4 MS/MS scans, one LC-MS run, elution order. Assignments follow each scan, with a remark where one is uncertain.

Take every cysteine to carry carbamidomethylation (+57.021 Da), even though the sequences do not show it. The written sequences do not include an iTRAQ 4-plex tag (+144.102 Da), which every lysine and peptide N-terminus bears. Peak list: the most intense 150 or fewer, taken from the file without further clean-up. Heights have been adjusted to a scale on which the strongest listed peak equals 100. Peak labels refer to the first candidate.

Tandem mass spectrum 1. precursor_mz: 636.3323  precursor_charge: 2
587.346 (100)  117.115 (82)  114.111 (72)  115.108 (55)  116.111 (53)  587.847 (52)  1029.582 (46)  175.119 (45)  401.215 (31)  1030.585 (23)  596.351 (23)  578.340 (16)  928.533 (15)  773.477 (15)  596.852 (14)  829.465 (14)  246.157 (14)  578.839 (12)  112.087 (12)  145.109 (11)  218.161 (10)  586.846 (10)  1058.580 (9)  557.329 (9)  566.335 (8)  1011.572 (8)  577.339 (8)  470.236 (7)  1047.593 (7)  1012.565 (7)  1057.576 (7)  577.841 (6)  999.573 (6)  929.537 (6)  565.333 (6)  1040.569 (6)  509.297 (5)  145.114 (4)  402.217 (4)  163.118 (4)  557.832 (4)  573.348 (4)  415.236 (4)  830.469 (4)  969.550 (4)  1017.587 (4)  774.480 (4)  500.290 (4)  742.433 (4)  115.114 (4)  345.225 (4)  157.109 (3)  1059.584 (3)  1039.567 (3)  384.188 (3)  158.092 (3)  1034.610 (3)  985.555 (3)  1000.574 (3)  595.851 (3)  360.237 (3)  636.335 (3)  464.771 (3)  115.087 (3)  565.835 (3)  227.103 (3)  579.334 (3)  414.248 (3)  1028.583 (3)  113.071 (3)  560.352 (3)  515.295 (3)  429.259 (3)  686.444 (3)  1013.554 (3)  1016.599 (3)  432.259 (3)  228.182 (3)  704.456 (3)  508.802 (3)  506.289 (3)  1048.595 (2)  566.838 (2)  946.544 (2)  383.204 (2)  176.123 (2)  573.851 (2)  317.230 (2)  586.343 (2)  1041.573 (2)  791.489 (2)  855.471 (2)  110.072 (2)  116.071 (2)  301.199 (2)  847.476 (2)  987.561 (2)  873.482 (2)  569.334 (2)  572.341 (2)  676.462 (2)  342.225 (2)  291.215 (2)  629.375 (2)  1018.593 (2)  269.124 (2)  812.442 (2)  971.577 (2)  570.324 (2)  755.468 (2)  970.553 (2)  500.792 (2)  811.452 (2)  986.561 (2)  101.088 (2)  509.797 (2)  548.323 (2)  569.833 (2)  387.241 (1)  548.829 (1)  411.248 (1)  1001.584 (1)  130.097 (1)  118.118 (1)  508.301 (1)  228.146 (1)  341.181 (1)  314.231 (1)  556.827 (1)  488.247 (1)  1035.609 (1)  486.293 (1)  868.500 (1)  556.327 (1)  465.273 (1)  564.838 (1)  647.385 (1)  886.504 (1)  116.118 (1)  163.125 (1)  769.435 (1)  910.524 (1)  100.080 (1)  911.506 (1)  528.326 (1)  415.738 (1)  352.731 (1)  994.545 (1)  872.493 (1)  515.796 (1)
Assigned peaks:
y1: 175.119
y3: 401.215
b1: 246.157
b2: 345.225
b3: 432.259
b4: 704.456
b4++: 352.731
y1-H2O: 157.109
y1-NH3: 158.092
y3-H2O: 383.204
y3-NH3: 384.188
y4-H3PO4: 470.236
y5-H3PO4: 742.433
y6-H3PO4: 829.465
y6-H3PO4++: 415.236
y7-H3PO4: 928.533
y7-H3PO4++: 464.771
b3-H2O: 414.248
b4-H2O: 686.444
b5-H3PO4: 773.477
b5-H3PO4++: 387.241
b7-H3PO4: 999.573
b7-H3PO4++: 500.290
a1: 218.161
a2: 317.230
a4: 676.462
parent-H3PO4++: 587.346
parent++: 636.335
PE internal: 227.103
SK-H2O internal: 342.225
SK internal: 360.237
R-NH3 immonium: 112.087
tag ion: 145.109
reporter ion: 114.111
reporter ion: 115.108
reporter ion: 115.114
reporter ion: 116.111
reporter ion: 116.118
reporter ion: 117.115
reporter ion isotope: 118.118
y1 isotope: 176.123
y3 isotope: 402.217
y6-H3PO4++ isotope: 415.738
y7-H3PO4++ isotope: 465.273
b7-H3PO4++ isotope: 500.792
parent-H3PO4++ isotope: 587.847
b5-H3PO4 isotope: 774.480
y6-H3PO4 isotope: 830.469
y7-H3PO4 isotope: 929.537
b7-H3PO4 isotope: 1000.574
b7-H3PO4 2nd isotope: 1001.584
Putative peptide: TVSKS[Phospho]PER 0.99
Formula: C45[13C]6H91N14[15N]2O19P
Error: -2.0 ppm

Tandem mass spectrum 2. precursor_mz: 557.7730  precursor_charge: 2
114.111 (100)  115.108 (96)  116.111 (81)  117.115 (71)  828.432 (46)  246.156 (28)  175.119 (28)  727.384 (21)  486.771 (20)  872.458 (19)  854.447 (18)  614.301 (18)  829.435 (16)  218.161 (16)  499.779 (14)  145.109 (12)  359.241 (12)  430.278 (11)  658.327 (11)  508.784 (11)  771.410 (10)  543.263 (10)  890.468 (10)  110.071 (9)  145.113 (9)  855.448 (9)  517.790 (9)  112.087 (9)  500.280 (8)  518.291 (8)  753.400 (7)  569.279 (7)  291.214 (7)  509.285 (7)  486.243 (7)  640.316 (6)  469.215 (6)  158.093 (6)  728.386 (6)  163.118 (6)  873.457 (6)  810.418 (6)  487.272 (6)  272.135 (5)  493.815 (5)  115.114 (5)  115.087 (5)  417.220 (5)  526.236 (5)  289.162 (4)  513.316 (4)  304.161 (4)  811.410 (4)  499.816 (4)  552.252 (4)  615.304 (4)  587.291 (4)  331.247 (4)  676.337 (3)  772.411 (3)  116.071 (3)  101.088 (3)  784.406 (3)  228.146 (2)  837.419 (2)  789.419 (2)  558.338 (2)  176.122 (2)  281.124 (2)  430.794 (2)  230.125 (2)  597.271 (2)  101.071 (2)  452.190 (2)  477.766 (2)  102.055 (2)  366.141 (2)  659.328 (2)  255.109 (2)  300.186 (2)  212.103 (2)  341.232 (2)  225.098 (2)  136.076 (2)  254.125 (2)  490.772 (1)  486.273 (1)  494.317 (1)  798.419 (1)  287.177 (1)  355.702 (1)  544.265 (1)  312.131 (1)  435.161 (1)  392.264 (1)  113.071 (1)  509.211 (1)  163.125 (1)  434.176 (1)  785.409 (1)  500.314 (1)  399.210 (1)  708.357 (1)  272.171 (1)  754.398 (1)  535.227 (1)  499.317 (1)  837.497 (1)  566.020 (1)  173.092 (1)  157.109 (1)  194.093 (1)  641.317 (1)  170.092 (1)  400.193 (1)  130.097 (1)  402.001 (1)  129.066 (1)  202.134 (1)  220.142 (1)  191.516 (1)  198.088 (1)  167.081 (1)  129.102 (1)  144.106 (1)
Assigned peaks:
y1: 175.119
y2: 289.162
y3: 417.220
b1: 246.156
b2: 359.241
b3: 430.278
y1-H2O: 157.109
y1-NH3: 158.093
y2-NH3: 272.135
y3-H2O: 399.210
y3-NH3: 400.193
y4-H3PO4: 486.243
y5-H3PO4: 587.291
y6-H3PO4: 658.327
y7-H3PO4: 771.410
b2-H2O: 341.232
b4-H2O: 513.316
a1: 218.161
a2: 331.247
parent-H3PO4++: 508.784
Q immonium: 101.071
R-NH3 immonium: 112.087
tag ion: 145.109
reporter ion: 114.111
reporter ion: 115.108
reporter ion: 115.114
reporter ion: 116.111
reporter ion: 117.115
y1 isotope: 176.122
parent-H3PO4++ isotope: 509.285
y6-H3PO4 isotope: 659.328
y7-H3PO4 isotope: 772.411
Putative peptide: TIATS[Phospho]QNR 0.95; TIAT[Phospho]SQNR 0.05
The site of the modification is ambiguous.
Formula: C39[13C]3H76N14[15N]O18P
Error: +1.2 ppm

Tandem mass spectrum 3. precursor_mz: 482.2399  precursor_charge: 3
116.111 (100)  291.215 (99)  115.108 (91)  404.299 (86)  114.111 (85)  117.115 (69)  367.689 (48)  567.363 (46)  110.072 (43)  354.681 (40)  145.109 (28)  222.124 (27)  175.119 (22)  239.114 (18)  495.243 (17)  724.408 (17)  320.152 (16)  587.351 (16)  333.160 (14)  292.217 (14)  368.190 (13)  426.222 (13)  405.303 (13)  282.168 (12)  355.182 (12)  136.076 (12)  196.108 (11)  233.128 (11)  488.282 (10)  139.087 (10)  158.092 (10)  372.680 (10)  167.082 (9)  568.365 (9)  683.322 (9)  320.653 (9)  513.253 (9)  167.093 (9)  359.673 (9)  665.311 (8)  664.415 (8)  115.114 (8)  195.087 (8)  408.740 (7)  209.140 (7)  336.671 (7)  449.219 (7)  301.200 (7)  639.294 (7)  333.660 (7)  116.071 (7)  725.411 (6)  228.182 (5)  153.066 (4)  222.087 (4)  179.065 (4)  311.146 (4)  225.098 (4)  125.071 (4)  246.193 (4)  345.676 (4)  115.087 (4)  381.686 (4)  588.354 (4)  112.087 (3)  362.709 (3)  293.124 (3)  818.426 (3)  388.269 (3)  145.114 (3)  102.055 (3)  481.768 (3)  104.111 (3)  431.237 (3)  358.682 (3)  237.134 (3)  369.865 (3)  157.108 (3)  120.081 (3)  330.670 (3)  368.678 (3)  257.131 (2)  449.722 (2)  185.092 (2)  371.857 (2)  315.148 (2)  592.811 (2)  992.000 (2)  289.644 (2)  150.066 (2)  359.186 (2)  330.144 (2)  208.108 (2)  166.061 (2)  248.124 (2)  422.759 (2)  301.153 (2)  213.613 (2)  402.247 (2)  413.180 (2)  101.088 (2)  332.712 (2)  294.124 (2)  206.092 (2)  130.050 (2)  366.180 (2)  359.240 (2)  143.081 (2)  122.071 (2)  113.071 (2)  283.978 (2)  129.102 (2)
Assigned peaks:
y1: 291.215
y2: 404.299
y3: 567.363
y4: 664.415
y4++: 332.712
b1: 282.168
b3: 426.222
b3++: 213.613
b4: 513.253
b4++: 257.131
b4-H2O: 495.243
b4-H2O++: 248.124
b6-H3PO4: 683.322
H immonium: 110.072
Y immonium: 136.076
tag ion: 145.109
reporter ion: 114.111
reporter ion: 115.108
reporter ion: 115.114
reporter ion: 116.111
reporter ion: 117.115
y1 isotope: 292.217
y2 isotope: 405.303
y3 isotope: 568.365
Putative peptide: HSGSTS[Phospho]PYLK 0.70; HSGST[Phospho]SPYLK 0.30
The site of the modification is ambiguous.

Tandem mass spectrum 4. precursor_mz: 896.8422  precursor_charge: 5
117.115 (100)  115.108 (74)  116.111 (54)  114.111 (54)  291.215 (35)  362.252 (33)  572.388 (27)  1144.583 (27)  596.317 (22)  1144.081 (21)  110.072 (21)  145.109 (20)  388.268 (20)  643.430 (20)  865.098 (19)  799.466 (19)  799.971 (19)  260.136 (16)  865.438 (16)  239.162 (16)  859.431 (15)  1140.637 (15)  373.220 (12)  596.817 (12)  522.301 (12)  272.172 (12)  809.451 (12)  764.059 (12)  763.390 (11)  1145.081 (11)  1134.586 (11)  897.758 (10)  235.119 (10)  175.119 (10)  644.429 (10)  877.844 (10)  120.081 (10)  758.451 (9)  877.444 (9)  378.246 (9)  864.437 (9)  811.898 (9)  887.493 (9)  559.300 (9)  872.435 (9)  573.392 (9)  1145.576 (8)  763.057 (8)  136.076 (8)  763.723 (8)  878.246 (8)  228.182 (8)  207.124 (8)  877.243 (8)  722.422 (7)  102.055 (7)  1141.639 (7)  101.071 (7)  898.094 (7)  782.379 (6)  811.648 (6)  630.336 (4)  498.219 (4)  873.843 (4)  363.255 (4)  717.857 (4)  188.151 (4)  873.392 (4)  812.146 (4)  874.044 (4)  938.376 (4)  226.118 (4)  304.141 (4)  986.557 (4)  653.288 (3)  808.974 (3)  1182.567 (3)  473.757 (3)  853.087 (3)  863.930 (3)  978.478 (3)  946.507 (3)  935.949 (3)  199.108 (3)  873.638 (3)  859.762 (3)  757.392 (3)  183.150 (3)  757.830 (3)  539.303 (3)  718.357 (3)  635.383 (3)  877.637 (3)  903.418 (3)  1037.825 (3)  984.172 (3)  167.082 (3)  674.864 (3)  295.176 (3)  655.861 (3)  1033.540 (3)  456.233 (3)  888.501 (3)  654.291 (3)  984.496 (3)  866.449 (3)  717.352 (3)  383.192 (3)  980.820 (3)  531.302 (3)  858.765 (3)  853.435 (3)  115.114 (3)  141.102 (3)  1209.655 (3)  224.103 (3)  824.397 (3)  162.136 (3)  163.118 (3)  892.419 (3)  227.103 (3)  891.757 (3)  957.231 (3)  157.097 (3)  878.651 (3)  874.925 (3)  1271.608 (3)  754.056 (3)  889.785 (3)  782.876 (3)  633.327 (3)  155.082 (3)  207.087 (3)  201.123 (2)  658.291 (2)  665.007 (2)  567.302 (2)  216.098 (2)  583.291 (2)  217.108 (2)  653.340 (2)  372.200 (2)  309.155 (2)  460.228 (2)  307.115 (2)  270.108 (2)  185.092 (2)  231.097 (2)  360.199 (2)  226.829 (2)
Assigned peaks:
y1: 291.215
y2: 362.252
y4: 572.388
y5: 643.430
y6: 758.451
y7: 887.493
y8: 986.557
y9++: 522.301
y10: 1140.637
b1: 260.136
b2: 373.220
b3: 559.300
b4: 630.336
b8++: 596.317
b9++: 653.340
b10++: 717.857
b11++: 782.379
b18++: 1144.081
b18+++: 763.057
y11-H3PO4: 1209.655
b12-NH3++: 824.397
a3: 531.302
parent-H3PO4^5: 877.243
PG internal: 155.082
GV internal: 157.097
SP-H2O internal: 167.082
SP internal: 185.092
PH-CO internal: 207.124
QP internal: 226.118
ET internal: 231.097
PH internal: 235.119
PPN internal: 309.155
PGVE internal: 383.192
PGVED internal: 498.219
Q immonium: 101.071
E immonium: 102.055
H immonium: 110.072
tag ion: 145.109
reporter ion: 114.111
reporter ion: 115.108
reporter ion: 115.114
reporter ion: 116.111
reporter ion: 117.115
y2 isotope: 363.255
y4 isotope: 573.392
b8++ isotope: 596.817
y5 isotope: 644.429
b10++ isotope: 718.357
b18+++ isotope: 763.390
b18+++ 2nd isotope: 763.723
b18+++ 3rd isotope: 764.059
b11++ isotope: 782.876
parent-H3PO4^5 isotope: 877.444
parent-H3PO4^5 2nd isotope: 877.637
parent-H3PO4^5 3rd isotope: 877.844
y7 isotope: 888.501
y10 isotope: 1141.639
b18++ isotope: 1144.583
b18++ 2nd isotope: 1145.081
b18++ 3rd isotope: 1145.576
Putative peptide: DLWASKSDNEETLGRPAQPPNAGESPHS[Phospho]PGVEDAPIAK 0.60; DLWASKSDNEETLGRPAQPPNAGES[Phospho]PHSPGVEDAPIAK 0.30
The site of the modification is ambiguous.

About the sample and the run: The sample derives from Mus musculus. Cleaved with trypsin. The instrument was Q Exactive.